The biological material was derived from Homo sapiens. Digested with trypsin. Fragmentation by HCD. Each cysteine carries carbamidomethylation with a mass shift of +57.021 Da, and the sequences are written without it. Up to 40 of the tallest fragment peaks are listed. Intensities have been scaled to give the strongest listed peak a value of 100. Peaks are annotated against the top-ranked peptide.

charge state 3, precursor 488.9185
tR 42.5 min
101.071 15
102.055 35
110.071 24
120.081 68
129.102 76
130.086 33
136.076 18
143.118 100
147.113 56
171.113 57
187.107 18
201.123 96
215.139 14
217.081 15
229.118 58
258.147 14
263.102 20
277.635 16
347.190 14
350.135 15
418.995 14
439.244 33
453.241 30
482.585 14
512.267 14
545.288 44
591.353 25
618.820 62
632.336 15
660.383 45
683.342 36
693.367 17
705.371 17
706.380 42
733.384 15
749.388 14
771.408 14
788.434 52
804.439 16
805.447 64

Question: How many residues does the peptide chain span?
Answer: 13 residues.

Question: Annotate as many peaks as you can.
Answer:
- y1+, 147.11
- y6+, 660.38
- y7+, 788.43
- y10++, 545.29
- y11++, 618.82
- y12++, 683.34
- b2+, 229.12
- y1-H2O+, 129.10
- y1-NH3+, 130.09
- y7-NH3+, 771.41
- a2+, 201.12
- SV internal, 187.11
- FD internal, 263.10
- FDS internal, 350.14
- Q immonium, 101.07
- E immonium, 102.06
- F immonium, 120.08

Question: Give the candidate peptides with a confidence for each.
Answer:
1. VEFDSVQSAQRAK (confidence 0.99)

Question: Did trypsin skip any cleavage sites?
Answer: The number of missed sites is 1: after R11.

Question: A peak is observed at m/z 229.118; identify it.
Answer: m/z 229.118 is identified as b2+, representing the first 2 residues (VE), charge 1+.

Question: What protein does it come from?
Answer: Heterogeneous nuclear ribonucleoprotein L (HNRNPL, P14866), residues 236 to 248.

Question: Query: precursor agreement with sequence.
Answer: m/z calculated: 488.9196. Resulting error: -2.2 ppm.